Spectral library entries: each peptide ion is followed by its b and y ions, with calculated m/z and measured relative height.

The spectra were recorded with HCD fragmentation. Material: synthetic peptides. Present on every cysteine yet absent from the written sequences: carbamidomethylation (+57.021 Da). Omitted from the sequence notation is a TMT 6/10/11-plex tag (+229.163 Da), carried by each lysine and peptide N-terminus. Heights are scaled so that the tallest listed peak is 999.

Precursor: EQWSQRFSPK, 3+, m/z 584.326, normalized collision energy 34
237.168(250) (y2++)
280.684(70) (y3++)
359.213(340) (b1)
376.276(250) (y1)
432.269(60) (y5++)
473.328(999) (y2)
487.271(330) (b2)
496.298(110) (y6++)
522.775(579) (b6++)
539.814(120) (y7++)
560.361(490) (y3)
596.309(70) (b7++)
632.854(150) (y8++)
639.825(120) (b8++)
673.351(330) (b3)
688.351(80) (b9++)
696.883(430) (y9++)
707.429(470) (y4)
760.383(220) (b4)
888.441(90) (b5)

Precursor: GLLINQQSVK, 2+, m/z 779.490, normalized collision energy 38
287.192(330) (b1)
376.276(699) (y1)
400.276(769) (b2)
475.344(210) (y2)
513.360(999) (b3)
562.376(390) (y3)
626.444(400) (b4)
690.435(180) (y4)
740.487(250) (b5)
818.493(120) (y5)
868.545(150) (b6)
932.536(310) (y6)
996.604(160) (b7)
1045.620(140) (y7)
1083.636(100) (b8)
1158.704(60) (y8)
1182.704(50) (b9)

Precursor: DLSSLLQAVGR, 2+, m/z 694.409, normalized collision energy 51
175.119(529) (y1)
232.140(180) (y2)
331.209(70) (y3)
345.197(899) (b1)
402.246(120) (y4)
458.281(280) (b2)
530.305(50) (y5)
545.313(430) (b3)
632.345(999) (b4)
643.389(50) (y6)
745.429(500) (b5)
756.473(30) (y7)
843.505(30) (y8)
858.513(150) (b6)
930.537(30) (y9)
986.572(30) (b7)
1043.621(80) (y10)

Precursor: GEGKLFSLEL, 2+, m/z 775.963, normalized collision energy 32
287.192(30) (b1)
416.234(90) (b2)
472.302(120) (b5++)
473.256(10) (b3)
545.837(280) (b6++)
589.353(380) (b7++)
645.895(470) (b8++)
710.416(999) (b9++)
830.514(20) (b4)
943.598(10) (b5)
1090.666(10) (b6)
1135.692(40) (y8)
1264.735(20) (y9)

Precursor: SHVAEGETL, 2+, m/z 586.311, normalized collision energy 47
132.102(70) (y1)
233.150(80) (y2)
312.687(70) (b4++)
317.202(210) (b1)
377.208(30) (b5++)
405.719(30) (b6++)
454.261(999) (b2)
553.330(190) (b3)
624.367(70) (b4)
753.409(30) (b5)
810.431(20) (b6)

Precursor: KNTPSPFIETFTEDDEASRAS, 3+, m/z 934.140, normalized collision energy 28
401.763(330) (b3++)
420.220(70) (y4)
491.257(120) (y5)
493.805(519) (b5++)
587.428(70) (b1)
615.866(999) (b7++)
620.300(260) (y6)
672.408(899) (b8++)
735.327(340) (y7)
736.929(959) (b9++)
787.453(719) (b10++)
802.519(150) (b3)
850.354(220) (y8)
860.987(330) (b11++)
907.908(130) (y16++)
911.511(360) (b12++)
976.032(190) (b13++)
979.396(300) (y9)
986.604(240) (b5)
1033.546(210) (b14++)
1080.444(430) (y10)
1091.059(150) (b15++)
1155.581(100) (b16++)
1227.512(340) (y11)
1328.560(340) (y12)
1457.603(270) (y13)